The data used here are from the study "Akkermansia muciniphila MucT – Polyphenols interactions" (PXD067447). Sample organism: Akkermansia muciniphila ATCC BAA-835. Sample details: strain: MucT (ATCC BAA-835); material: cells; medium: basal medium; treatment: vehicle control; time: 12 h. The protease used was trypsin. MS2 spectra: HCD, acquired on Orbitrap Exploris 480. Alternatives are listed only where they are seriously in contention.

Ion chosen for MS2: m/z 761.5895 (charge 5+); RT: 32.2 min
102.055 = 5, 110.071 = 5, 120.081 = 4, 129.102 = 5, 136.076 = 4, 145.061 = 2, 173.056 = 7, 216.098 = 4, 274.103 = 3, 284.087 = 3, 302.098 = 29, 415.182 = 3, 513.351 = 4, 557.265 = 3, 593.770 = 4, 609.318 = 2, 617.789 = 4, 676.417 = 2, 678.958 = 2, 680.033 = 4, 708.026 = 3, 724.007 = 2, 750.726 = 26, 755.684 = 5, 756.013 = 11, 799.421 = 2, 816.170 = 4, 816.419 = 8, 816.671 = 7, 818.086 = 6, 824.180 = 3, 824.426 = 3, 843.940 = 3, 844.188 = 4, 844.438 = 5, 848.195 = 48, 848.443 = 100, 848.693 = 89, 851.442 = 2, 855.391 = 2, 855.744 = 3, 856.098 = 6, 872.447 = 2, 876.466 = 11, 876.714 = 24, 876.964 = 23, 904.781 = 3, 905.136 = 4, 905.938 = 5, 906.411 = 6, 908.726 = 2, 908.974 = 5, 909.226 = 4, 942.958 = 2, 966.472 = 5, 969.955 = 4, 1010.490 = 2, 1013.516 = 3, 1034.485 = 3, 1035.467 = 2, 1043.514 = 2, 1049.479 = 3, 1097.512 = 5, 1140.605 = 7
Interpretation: DGELPVRPEVFLSDPDSVRTDRDNGVYVYPLRK
Confidence: 90%
PTMs: none
Chemical formula: C168H263N47O54
Theoretical neutral mass: 3802.9279 Da
Matched intensity: 37%
Cleavages seen: 10 of 32
Source protein: DNA-directed RNA polymerase subunit beta (rpoB, B2UQY2)
Location: 671-703
Protein's organism: Akkermansia muciniphila
Measured neutral mass: 3802.911 Da
Stretches of unproven order: D1-G2, P5-L12, S13-D14, P15-D16, S17-R19, T20-Y27, P30-K33
Explained peaks:
102.055 = 5 <immonium E>, 110.071 = 5 <?>, 120.081 = 4 <immonium F>, 129.102 = 5 <y1-H2O>, 136.076 = 4 <immonium Y>, 145.061 = 2 <a2>, 173.056 = 7 <b2>, 216.098 = 4 <?>, 274.103 = 3 <a3>, 284.087 = 3 <b3-H2O>, 302.098 = 29 <b3>, 415.182 = 3 <b4>, 513.351 = 4 <y4>, 557.265 = 3 <?>, 593.770 = 4 <?>, 609.318 = 2 <?>, 617.789 = 4 <?>, 676.417 = 2 <y5>, 678.958 = 2 <?>, 680.033 = 4 <y17+++>, 708.026 = 3 <?>, 724.007 = 2 <?>, 750.726 = 26 <y19+++>, 755.684 = 5 <?>, 756.013 = 11 <?>, 799.421 = 2 <?>, 816.170 = 4 <?>, 816.419 = 8 <?>, 816.671 = 7 <?>, 818.086 = 6 <y21+++>, 824.180 = 3 <?>, 824.426 = 3 <?>, 843.940 = 3 <?>, 844.188 = 4 <?>, 844.438 = 5 <?>, 848.195 = 48 <?>, 848.443 = 100 <y14++>, 848.693 = 89 <?>, 851.442 = 2 <?>, 855.391 = 2 <?>, 855.744 = 3 <?>, 856.098 = 6 <?>, 872.447 = 2 <?>, 876.466 = 11 <?>, 876.714 = 24 <?>, 876.964 = 23 <?>, 904.781 = 3 <?>, 905.136 = 4 <?>, 905.938 = 5 <?>, 906.411 = 6 <?>, 908.726 = 2 <?>, 908.974 = 5 <?>, 909.226 = 4 <?>, 942.958 = 2 <?>, 966.472 = 5 <?>, 969.955 = 4 <?>, 1010.490 = 2 <b27+++>, 1013.516 = 3 <?>, 1034.485 = 3 <?>, 1035.467 = 2 <?>, 1043.514 = 2 <b28+++>, 1049.479 = 3 <?>, 1097.512 = 5 <?>, 1140.605 = 7 <?>